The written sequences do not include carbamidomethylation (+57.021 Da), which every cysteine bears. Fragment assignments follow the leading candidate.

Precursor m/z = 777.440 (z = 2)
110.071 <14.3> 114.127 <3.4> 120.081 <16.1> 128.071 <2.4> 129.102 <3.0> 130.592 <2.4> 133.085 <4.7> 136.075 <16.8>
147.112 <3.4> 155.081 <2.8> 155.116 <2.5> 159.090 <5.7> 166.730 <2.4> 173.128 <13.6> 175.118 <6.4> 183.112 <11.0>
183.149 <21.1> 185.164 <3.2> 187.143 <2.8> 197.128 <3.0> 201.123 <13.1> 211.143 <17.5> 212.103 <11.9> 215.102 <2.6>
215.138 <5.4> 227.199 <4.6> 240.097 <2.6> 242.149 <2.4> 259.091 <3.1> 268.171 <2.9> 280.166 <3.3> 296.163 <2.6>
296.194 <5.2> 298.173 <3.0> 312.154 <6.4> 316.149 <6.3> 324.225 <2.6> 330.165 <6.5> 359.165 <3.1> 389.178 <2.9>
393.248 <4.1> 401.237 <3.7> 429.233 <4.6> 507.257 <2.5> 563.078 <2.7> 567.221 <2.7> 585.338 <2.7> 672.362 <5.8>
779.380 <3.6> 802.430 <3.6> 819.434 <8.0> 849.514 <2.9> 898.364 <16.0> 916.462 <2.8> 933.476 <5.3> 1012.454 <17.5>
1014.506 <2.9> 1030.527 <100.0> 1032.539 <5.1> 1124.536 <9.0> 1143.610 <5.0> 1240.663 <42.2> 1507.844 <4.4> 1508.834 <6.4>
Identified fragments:
175.118  y1
585.338  y5
672.362  y6
819.434  y7
933.476  y8
1030.527  y9
1143.610  y10
1240.663  y11
201.123  b2
507.257  y9-NH3²⁺
183.112  b2-H2O
296.194  b3-H2O
393.248  b4-H2O
173.128  a2
183.149  int(LP-CO)
211.143  int(LP)
212.103  int(PN)
280.166  int(SLP-H2O)
298.173  int(SLP)
324.225  int(LPL)
120.081  imm(F)
Ranking:
1. ISLPLPNFSSLN[Ammonia-loss]LR (leaning)
Neutral mass: 1552.865 Da

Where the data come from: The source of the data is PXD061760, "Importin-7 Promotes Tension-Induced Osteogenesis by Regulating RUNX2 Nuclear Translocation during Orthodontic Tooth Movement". The sample is from Rattus norvegicus. Conditions of this sample: material: bone marrow mesenchymal stem cells (lysate); pull-down: anti-IPO7 antibody; extract: immunoprecipitate. Digest: trypsin. Data were collected on Q Exactive. Fragment m/z values are singly charged equivalents where a charge could be assigned, and as recorded otherwise.